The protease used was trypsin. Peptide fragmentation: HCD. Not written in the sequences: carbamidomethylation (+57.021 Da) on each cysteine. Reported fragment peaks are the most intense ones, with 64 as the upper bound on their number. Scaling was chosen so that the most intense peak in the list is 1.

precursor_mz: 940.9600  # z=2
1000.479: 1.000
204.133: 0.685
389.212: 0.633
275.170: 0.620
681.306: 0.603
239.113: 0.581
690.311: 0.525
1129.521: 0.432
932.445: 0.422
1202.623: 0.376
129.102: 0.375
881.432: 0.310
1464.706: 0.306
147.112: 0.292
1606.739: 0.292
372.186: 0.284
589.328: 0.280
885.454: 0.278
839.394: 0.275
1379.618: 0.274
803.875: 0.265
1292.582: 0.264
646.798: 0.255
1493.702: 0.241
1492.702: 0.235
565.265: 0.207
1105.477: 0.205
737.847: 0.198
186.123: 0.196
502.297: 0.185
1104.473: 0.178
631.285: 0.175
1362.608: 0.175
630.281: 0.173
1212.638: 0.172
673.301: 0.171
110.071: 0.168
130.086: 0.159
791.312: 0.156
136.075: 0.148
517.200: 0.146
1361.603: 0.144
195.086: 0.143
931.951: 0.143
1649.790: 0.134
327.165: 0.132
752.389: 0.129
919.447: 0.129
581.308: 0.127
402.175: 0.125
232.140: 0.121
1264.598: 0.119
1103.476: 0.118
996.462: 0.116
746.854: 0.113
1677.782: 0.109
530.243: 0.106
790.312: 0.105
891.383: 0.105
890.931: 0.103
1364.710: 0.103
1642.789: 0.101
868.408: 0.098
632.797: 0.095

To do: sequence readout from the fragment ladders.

For the precursor at m/z 940.9600 in charge state 2+, the neutral mass is 1879.905 Da.

In the y series, reading runs from the C-terminus and begins at water plus a proton (19.018):
y1 147.112: +128.094 = K
y2 204.133: +57.021 = G
y3 275.170: +71.037 = A
y4 389.212: +114.042 = N
y5 502.297: +113.085 = L/I
y6 589.328: +87.031 = S
y7 752.389: +163.061 = Y
y8 881.432: +129.043 = E
y9 996.462: +115.030 = D
y ion 1364.710: +368.248 = an open gap
y ion 1642.789: +278.079 = a mass that would fit D + Y, or M + M(+15.99)
What remains between the final y ion and the whole peptide (MH+)? 238.12 = a mass that would fit H + T

Take a proton (1.007) as the start and read the b series from the N-terminus:
b2 239.113: +238.106 = a mass that would fit H + T
b3 402.175: +163.062 = Y
b4 517.200: +115.025 = D
b5 673.301: +156.101 = R
b7 885.454: +212.153 = a mass that would fit L/I + V
b8 1000.479: +115.025 = D
b9 1129.521: +129.042 = E
b10 1292.582: +163.061 = Y
b11 1379.618: +87.036 = S
b12 1492.702: +113.084 = L/I
b13 1606.739: +114.037 = N
b14 1677.782: +71.043 = A
Last b ion to whole peptide (MH+, less water): 185.12 = a mass that would fit G + K

Sequence with mass gaps: [238.106 Da]YDR[212.153 Da]DEYSLNAGK. Leu and Ile weigh the same, so both are written L.

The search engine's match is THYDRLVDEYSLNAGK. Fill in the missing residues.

TH weighs 238.107, for the gap of 238.106.
LV weighs 212.152, for the gap of 212.153.
Its calculated mass is 1879.906 Da, and the precursor gives 1879.905.

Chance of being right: 99%
Matched peaks: y1 +K 147.112, y2 +G 204.133, y3 +A 275.170, y4 +N 389.212, y5 +L 502.297, y6 +S 589.328, y7 +Y 752.389, y8 +E 881.432, y9 +D 996.462, y12 +RLV 1364.710, y14 +YD 1642.789, b2 +TH 239.113, b3 +Y 402.175, b4 +D 517.200, b5 +R 673.301, b7 +LV 885.454, b8 +D 1000.479, b9 +E 1129.521, b9++ 565.265, b10 +Y 1292.582, b10++ 646.798, b11 +S 1379.618, b11++ 690.311, b12 +L 1492.702, b12++ 746.854, b13 +N 1606.739, b13++ 803.875, b14 +A 1677.782, b14++ 839.394, y1-H2O 129.102, y1-NH3 130.086, y2-H2O 186.123, y4-NH3 372.186, b11-H2O 1361.603, b11-H2O++ 681.306, b12-H2O++ 737.847, a10 1264.598, a12 1464.706, a14 1649.790, precursor-H2O++ 931.951, precursor-NH3++ 932.445, Imm-H 110.071, Imm-Y 136.075, b11-H2O isotope 1362.608, b12 isotope 1493.702